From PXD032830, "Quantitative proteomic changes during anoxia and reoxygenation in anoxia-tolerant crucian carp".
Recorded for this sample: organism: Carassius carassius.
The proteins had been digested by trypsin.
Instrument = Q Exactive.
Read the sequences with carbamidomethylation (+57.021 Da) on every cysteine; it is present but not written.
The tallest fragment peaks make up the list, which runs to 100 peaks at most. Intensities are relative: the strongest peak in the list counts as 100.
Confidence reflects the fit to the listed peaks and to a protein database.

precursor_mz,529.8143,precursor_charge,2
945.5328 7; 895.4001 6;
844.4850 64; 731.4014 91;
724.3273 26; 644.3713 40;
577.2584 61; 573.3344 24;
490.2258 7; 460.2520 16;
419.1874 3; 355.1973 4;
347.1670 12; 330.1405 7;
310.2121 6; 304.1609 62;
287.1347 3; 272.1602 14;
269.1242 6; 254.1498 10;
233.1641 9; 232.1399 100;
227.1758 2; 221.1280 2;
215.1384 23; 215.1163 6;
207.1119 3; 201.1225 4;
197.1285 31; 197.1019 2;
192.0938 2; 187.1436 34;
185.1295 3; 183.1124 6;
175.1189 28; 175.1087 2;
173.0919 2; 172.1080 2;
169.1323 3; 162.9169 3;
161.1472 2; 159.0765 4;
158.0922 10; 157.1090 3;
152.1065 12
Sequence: LTLSALLDGR
Reliability: 99%
PTMs: none | Error: +0.8 ppm | Share of listed intensity explained: 71% | Backbone bonds with an ion: 9 of 9 | Measured neutral mass: 1057.614 Da
Peak labels:
  157.1090 y1-H2O
  158.0922 y1-NH3
  159.0765 int SA
  175.1189 y1
  183.1124 int LS-H2O
  185.1295 int AL
  187.1436 a2
  197.1285 b2-H2O
  201.1225 int LS
  215.1163 y2-NH3
  215.1384 b2
  227.1758 int LL
  232.1399 y2
  254.1498 int LSA-H2O
  272.1602 int LSA
  310.2121 b3-H2O
  330.1405 y3-NH3
  347.1670 y3
  460.2520 y4
  573.3344 y5
  644.3713 y6
  731.4014 y7
  844.4850 y8
  945.5328 y9